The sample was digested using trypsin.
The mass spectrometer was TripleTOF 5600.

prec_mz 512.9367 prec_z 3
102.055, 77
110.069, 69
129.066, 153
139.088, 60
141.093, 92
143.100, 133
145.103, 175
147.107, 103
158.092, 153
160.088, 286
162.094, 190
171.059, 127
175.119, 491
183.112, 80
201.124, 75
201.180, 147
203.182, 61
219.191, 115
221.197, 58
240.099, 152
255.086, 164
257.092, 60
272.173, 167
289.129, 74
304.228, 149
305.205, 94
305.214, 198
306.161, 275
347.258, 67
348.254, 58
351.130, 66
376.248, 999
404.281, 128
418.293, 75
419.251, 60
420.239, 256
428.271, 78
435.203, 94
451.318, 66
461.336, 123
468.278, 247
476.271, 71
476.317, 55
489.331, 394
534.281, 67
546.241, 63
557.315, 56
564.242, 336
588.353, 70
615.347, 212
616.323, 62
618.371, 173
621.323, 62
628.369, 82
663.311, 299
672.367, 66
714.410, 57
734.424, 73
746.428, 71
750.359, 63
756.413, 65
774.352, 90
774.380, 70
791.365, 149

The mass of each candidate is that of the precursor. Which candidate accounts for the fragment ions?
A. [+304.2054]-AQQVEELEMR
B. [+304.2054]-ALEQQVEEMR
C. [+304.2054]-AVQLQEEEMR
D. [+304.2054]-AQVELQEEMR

B, sequence [+304.2054]-ALEQQVEEMR. Matches among the b and y ions: 4 for A, 10 for B, 5 for C and 5 for D.

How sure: 99%
Annotated peaks: 102.055 (immonium E), 158.092 (y1-17), 175.119 (y1), 289.129 (y2-17), 305.214 (tag ion), 306.161 (y2), 348.254 (a1), 376.248 (b1), 435.203 (y3), 461.336 (a2), 489.331 (b2), 546.241 (y4-18), 564.242 (y4), 618.371 (b3), 663.311 (y5), 746.428 (b4), 774.352 (y6-17), 791.365 (y6)